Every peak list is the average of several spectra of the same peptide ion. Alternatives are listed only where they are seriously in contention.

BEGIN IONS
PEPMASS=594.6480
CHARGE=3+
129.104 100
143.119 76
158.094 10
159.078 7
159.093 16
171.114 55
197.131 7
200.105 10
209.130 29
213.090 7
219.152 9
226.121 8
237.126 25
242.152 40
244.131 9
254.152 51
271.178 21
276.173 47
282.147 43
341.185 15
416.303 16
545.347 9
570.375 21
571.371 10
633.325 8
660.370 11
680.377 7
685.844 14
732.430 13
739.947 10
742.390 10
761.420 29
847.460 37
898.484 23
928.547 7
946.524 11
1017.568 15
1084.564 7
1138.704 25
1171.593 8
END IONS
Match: (cam)-QLIAQSWHTDEIRK
Chance of being right: 99%
PTMs: carbamidomethylation on the N-terminus
Elemental formula: C78H124N24O24
Intensity explained: 37%
Bond coverage: 9 of 13
Species: Escherichia coli
Residues the ladder does not order: Q1-L2, A4-Q5, I12-K14
Marked peaks:
- 129.104: y1-H2O
- 158.094: a1
- 159.093: imm W
- 271.178: a2
- 282.147: b2-NH3
- 416.303: y3
- 545.347: y4
- 660.370: y5
- 680.377: b6-H2O
- 685.844: y11++
- 742.390: y12++
- 761.420: y6
- 898.484: y7
- 1084.564: y8
- 1171.593: y9

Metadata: The sample derives from Escherichia coli. The fragmentation method was HCD.